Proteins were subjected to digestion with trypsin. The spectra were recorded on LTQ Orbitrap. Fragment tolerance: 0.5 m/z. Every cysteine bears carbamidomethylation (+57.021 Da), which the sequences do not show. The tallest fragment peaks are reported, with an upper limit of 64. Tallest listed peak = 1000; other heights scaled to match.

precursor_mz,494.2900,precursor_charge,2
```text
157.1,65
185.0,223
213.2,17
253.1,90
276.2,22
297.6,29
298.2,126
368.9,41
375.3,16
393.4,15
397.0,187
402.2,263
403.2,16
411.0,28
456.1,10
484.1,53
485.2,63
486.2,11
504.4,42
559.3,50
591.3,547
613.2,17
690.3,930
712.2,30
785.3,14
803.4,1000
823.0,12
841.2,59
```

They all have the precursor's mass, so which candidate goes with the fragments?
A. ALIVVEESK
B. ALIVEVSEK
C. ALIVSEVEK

ALIVSEVEK, choice C. Matches among the b and y ions: 8 for A, 10 for B and 14 for C.

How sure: high
Fragment matches: 157.1 a2, 185.0 b2, 276.2 y2, 298.2 b3, 397.0 b4, 402.2 y7(2+), 484.1 b5, 485.2 precursor-H2O(2+), 504.4 y4, 591.3 y5, 690.3 y6, 712.2 b7, 803.4 y7, 841.2 b8